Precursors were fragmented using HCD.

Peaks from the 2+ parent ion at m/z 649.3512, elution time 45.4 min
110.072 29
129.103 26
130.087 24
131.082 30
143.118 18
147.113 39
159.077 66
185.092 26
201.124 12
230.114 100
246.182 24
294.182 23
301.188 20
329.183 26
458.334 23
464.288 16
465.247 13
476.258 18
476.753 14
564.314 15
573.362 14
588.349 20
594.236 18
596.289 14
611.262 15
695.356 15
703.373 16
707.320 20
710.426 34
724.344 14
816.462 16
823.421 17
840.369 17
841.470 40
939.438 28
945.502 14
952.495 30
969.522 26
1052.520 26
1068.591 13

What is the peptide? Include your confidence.
- SAAVQMHDVLVK: very strong, 99%

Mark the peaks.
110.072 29 imm H
129.103 26 y1-18
130.087 24 y1-17
131.082 30 a2
143.118 18 none
147.113 39 y1
159.077 66 b2
185.092 26 none
201.124 12 none
230.114 100 b3
246.182 24 y2
294.182 23 none
301.188 20 a4
329.183 26 b4
458.334 23 y4
464.288 16 none
465.247 13 HDVL internal
476.258 18 y8-18^2
476.753 14 y8-17^2
564.314 15 none
573.362 14 y5
588.349 20 none
594.236 18 none
596.289 14 none
611.262 15 none
695.356 15 none
703.373 16 none
707.320 20 none
710.426 34 y6
724.344 14 none
816.462 16 none
823.421 17 none
840.369 17 b8
841.470 40 y7
939.438 28 b9
945.502 14 none
952.495 30 y8-17
969.522 26 y8
1052.520 26 b10
1068.591 13 y9